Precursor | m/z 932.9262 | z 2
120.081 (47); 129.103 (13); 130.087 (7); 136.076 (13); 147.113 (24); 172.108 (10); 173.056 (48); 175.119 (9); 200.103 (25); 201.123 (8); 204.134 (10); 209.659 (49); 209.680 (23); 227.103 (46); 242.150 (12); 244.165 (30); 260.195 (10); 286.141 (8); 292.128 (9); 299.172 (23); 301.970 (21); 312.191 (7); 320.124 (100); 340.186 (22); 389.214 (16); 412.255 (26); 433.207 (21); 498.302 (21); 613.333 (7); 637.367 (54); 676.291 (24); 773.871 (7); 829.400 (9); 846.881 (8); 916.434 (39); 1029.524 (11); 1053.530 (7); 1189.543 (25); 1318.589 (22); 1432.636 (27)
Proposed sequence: [Carbamyl]-EFLNEC[Carbamidomethyl]LSSEDHTIK
How sure: 0.90
Could also be: none
Formula: C78H121N21O30S | Monoisotopic mass: 1863.8309 Da | Mass error: +3.7 ppm | Intensity explained: 53% | Backbone bonds with an ion: 12 of 14 | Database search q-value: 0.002
Assigned peaks: immonium F = 120.081, y1-H2O = 129.103, y1-NH3 = 130.087, y1 = 147.113, b1 = 173.056, internal LS = 201.123, y2 = 260.195, a2 = 292.128, b2 = 320.124, b3 = 433.207, y4 = 498.302, y5 = 613.333, b5 = 676.291, y7 = 829.400, y8 = 916.434, y9 = 1029.524, y10 = 1189.543, y11 = 1318.589, y12 = 1432.636

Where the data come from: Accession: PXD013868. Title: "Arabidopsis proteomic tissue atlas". Sample source (organism): Arabidopsis thaliana. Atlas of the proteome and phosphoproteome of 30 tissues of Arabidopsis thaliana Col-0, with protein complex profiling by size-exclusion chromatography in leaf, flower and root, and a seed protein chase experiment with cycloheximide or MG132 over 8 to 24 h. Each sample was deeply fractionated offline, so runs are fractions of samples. Recorded for this sample: strain: Columbia-0; genotype: wild type. The protease used was trypsin. Spectra from Q Exactive HF, fragmentation method HCD.